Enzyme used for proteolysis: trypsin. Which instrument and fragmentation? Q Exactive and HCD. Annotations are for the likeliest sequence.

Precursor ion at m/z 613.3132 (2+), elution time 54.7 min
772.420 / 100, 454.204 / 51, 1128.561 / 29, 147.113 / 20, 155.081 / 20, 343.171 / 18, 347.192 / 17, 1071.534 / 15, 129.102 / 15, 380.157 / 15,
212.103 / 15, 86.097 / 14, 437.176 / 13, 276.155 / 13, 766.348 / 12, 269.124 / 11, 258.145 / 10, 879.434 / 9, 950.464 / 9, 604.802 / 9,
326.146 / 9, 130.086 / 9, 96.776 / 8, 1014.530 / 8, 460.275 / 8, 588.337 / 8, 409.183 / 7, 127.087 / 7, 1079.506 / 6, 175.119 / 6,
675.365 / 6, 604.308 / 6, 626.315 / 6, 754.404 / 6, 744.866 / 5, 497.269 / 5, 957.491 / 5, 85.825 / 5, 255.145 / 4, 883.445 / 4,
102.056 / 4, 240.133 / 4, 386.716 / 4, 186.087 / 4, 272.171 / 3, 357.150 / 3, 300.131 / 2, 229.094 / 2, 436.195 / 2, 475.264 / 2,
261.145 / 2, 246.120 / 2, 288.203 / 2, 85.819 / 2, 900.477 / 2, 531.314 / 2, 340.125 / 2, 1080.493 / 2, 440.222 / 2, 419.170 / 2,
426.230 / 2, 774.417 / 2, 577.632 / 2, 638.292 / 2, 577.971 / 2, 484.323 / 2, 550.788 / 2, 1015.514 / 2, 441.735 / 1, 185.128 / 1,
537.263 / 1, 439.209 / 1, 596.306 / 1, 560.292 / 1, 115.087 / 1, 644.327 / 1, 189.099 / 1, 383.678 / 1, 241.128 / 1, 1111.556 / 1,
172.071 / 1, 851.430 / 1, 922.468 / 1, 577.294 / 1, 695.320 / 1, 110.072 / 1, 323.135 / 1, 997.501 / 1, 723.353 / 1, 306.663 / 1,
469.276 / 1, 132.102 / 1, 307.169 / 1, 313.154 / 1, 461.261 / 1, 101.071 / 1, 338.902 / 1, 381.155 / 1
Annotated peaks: 772.420 = y8; 454.204 = b6; 1128.561 = y13; 147.113 = y1; 155.081 = b2; 1071.534 = y12; 129.102 = y1-18; 212.103 = b3; 86.097 = imm L/I; 437.176 = b6-17; 269.124 = b4; 604.802 = precursor-17^2+; 326.146 = b5; 130.086 = y1-17; 1014.530 = y11; 127.087 = a2; 1079.506 = b13; 675.365 = y7; 604.308 = precursor-18^2+; 754.404 = y8-18; 957.491 = y10; 883.445 = y9-17; 386.716 = y8^2+; 186.087 = int GQ; 300.131 = int GGGQ; 229.094 = int GGGG; 436.195 = b6-18; 900.477 = y9; 1080.493 = b13 iso1; 441.735 = y9-18^2+; 185.128 = int AL; 241.128 = a4; 172.071 = int GGG; 997.501 = y11-17; 101.071 = imm Q
Best hit: PGGGGQPTGALADK [0.99]
PTMs: none | Matched intensity: 63% | Backbone bonds with an ion: 8 of 13 | Stretches of unproven order: T8-D13